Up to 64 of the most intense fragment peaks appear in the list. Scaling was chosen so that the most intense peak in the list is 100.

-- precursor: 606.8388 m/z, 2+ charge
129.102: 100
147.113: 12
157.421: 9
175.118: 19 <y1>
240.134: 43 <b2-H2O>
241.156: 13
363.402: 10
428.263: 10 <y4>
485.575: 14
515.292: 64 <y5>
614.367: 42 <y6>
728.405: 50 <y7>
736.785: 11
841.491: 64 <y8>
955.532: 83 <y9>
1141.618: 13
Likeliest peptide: EKNLNVSGPVR, probability 0.99
Modified residues: none; Precursor error: +0.7 ppm; Matched intensity: 67%; Bonds covered: 7 of 10; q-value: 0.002; Order not shown by the fragments: E1-K2, G8-V10

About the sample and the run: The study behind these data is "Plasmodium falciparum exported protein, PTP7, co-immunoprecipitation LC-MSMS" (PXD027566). The sample comes from Plasmodium falciparum 3D7. The sample: material: infected red blood cells, mid-trophozoite stage; genotype: PTP7-GFP endogenous tag; treatment: GFP-Trap pull-down of PTP7-GFP; time: mid-trophozoite stage; medium: RPMI 1640 with human serum and AlbuMAX II, human red blood cells; extract: co-immunoprecipitation eluate (GFP-Trap). Digested with trypsin. Analysis was carried out on Q Exactive HF.